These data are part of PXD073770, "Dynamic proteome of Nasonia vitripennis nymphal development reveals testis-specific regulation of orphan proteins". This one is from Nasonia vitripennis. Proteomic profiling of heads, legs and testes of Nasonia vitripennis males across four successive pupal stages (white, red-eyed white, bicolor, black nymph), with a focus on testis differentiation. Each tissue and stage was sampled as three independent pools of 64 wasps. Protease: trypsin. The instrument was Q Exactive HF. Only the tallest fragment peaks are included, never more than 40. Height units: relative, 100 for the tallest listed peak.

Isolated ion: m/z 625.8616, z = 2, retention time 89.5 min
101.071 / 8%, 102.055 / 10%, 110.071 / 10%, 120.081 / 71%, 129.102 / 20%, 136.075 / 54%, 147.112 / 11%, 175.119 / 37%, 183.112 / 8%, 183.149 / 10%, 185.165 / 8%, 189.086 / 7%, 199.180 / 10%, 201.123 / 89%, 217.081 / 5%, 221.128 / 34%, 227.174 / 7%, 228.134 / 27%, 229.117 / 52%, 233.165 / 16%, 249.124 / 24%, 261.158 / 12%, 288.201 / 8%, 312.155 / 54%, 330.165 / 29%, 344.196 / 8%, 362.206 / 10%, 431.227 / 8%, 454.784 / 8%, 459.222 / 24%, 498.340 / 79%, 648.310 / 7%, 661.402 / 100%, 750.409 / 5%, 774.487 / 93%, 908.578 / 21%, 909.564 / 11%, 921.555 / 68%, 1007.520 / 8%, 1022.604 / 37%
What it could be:
1. DLTFLYPLLR	almost certain, 99%
PTMs: none; Matched intensity: 83%; Backbone bonds with an ion: 7 of 9; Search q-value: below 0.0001; Order taken from the database: D1-L2, P7-L8
Interpreted peaks: immonium F at 120.081 | immonium Y at 136.075 | y1 at 175.119 | int LL-CO at 199.180 | a2 at 201.123 | int TF-CO at 221.128 | int LL at 227.174 | b2 at 229.117 | int FL-CO at 233.165 | int TF at 249.124 | int FL at 261.158 | y2 at 288.201 | b3-H2O at 312.155 | b3 at 330.165 | int LTF-H2O at 344.196 | int LTF at 362.206 | b4-H2O at 459.222 | y4 at 498.340 | y5 at 661.402 | y6 at 774.487 | y7 at 921.555 | y8 at 1022.604